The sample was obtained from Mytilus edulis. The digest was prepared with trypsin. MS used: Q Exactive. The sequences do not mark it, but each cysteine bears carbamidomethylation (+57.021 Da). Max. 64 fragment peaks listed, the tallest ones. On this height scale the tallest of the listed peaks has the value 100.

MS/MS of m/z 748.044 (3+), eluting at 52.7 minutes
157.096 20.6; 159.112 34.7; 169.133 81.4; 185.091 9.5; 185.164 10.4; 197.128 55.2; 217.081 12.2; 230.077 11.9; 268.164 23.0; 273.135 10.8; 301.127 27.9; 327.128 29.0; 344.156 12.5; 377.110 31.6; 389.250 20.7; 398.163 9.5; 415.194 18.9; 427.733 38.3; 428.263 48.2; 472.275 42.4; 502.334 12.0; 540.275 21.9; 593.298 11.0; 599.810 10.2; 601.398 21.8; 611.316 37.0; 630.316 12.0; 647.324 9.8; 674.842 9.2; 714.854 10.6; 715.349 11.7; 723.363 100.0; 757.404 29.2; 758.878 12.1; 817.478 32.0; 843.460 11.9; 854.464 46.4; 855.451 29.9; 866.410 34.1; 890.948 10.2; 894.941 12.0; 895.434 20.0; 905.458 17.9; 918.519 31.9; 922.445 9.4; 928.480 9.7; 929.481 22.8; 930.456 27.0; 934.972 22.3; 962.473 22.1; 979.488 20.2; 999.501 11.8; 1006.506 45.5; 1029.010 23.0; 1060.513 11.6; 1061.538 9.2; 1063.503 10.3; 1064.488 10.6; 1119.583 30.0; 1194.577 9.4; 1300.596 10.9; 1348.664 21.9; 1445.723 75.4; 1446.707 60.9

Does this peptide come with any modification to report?
Modifications to report: none.

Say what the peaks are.
389.250 y3+, 502.334 y4+, 601.398 y5+, 817.478 y7+, 918.519 y8+, 1119.583 y10+, 1348.664 y13+, 674.842 y13++, 1445.723 y14+, 723.363 y14++, 758.878 y15++, 894.941 y18++, 930.456 y19++, 714.854 y14-NH3++, 159.112 a2+, 230.077 internal GGD, 268.164 internal PVA, 327.128 internal PGGD, 344.156 internal ATGN, 540.275 internal PVATGN

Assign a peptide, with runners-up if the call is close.
SVPVATGNAPGGDNSTSEVLNKK (0.90)